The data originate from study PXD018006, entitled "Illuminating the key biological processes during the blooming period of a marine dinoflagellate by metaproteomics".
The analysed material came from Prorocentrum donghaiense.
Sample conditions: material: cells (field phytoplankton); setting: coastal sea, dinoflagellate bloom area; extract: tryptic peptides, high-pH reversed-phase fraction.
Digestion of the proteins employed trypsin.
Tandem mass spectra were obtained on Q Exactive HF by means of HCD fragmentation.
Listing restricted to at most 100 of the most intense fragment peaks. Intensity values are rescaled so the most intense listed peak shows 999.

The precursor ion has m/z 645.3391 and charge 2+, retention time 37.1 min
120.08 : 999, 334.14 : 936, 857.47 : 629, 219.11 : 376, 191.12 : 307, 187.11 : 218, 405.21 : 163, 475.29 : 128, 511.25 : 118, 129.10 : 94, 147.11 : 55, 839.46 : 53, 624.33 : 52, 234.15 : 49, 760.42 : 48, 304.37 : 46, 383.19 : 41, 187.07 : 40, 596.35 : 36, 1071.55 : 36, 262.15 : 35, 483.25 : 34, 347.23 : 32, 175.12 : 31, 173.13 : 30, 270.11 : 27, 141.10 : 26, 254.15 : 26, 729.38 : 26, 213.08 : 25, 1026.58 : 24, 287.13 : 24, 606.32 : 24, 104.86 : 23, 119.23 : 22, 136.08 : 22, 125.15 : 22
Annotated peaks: 147.11 = y1 | 234.15 = y2 | 347.23 = y3 | 475.29 = y5 | 760.42 = y8 | 857.47 = y9 | 219.11 = b2 | 334.14 = b3 | 129.10 = y1-H2O | 839.46 = y9-H2O | 191.12 = a2 | 187.07 = internal-AD | 213.08 = internal-PN[Deamidated] | 270.11 = internal-PN[Deamidated]G | 383.19 = internal-ADVP | 511.25 = internal-PN[Deamidated]GLGA | 120.08 = immonium F
Peptide: FADVPN[Deamidated]GLGAISK (50%) or FADVPN[Deamidated]GLGALSK (50%)
Mass alone cannot separate the I and L versions.
Neutral mass: 1288.664 Da